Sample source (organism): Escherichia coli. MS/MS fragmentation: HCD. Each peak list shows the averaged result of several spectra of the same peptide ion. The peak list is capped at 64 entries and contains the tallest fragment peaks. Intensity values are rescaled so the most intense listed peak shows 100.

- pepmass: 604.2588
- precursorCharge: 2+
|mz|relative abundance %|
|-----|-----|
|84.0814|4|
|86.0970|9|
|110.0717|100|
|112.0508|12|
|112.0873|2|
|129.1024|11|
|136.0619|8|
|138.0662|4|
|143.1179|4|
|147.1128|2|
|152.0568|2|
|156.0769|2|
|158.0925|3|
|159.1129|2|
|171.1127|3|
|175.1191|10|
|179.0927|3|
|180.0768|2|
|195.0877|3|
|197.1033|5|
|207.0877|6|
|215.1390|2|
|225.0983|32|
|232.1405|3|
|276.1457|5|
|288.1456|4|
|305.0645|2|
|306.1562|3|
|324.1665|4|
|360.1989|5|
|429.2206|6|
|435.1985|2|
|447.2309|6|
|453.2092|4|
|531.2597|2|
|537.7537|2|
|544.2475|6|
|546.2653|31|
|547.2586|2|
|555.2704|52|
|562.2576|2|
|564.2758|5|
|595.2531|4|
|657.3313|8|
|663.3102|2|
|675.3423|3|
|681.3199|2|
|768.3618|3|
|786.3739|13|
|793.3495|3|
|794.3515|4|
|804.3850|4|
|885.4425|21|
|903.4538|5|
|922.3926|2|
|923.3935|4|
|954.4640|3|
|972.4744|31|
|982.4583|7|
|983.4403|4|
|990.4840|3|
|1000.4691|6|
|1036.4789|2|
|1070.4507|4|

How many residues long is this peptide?
It has 10 residues.

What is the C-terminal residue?
Arginine (R)

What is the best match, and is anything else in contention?
HSVELDS(+79.97)QGR
Match probability: 0.99

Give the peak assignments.
110.07: imm H, 555.27: p-H3PO4 2+, 225.10: b2, 972.47: y9-H3PO4, 885.44: y8-H3PO4, 786.37: y7-H3PO4, 175.12: y1, 86.10: imm L/I, 657.33: y6-H3PO4, 429.22: y4-H3PO4, 207.09: b2-H2O, 544.25: y5-H3PO4, 360.20: y3, 197.10: a2, 595.25: p-H2O 2+, 1070.45: y9, 324.17: b3, 453.21: b4, 306.16: b3-H2O, 232.14: y2, 158.09: y1-NH3, 663.31: b6-H2O, 112.09: imm R-NH3, 435.20: b4-H2O, 681.32: b6

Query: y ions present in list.
y1, y2, y3 and y9.

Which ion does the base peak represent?
The ion imm H gives the peak at m/z 110.0717; it corresponds to the immonium ion of histidine.

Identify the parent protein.
Glutamate synthase [NADPH] small chain (gltD, P09832), residues 412 to 421.